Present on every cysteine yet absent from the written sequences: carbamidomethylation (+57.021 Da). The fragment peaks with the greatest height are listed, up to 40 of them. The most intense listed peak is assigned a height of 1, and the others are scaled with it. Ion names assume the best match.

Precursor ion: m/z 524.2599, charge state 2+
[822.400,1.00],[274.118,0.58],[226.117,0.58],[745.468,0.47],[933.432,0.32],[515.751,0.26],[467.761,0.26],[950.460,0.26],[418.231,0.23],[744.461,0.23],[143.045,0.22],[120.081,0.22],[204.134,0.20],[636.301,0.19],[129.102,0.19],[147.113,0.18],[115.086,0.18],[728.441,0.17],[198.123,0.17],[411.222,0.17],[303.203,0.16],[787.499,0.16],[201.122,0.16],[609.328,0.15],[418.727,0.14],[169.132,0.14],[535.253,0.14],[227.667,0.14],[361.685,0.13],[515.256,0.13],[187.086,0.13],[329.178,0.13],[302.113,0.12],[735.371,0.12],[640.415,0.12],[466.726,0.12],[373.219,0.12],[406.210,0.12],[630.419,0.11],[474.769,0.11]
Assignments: 147.113 -> y(1) | 406.210 -> y(3) | 535.253 -> y(4) | 636.301 -> y(5) | 735.371 -> y(6) | 822.400 -> y(7) | 950.460 -> y(8) | 226.117 -> b(2) | 129.102 -> y(1)-H2O | 933.432 -> y(8)-NH3 | 466.726 -> y(8)-H2O++ | 198.123 -> a(2) | 515.256 -> p-H2O++ | 515.751 -> p-NH3++ | 201.122 -> internal VT
Rank 1: PQSVTECVK (prob. 99%)
Modifications: only the fixed ones
Mass error: -1.3 ppm
Cleavages seen: 7 of 8
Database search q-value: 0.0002
Observed mass: 1046.505 Da
Peptide ends: one end was not made by the enzyme
Stretches of unproven order: C7-V8

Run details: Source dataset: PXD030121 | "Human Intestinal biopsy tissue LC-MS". In terms of species, the sample is from Homo sapiens. Sample details: material: colon biopsy tissue; clinical group: severe ulcerative colitis; treatment: none (no infliximab history). Protease used: trypsin. Spectra from Orbitrap Exploris 480, fragmentation method HCD.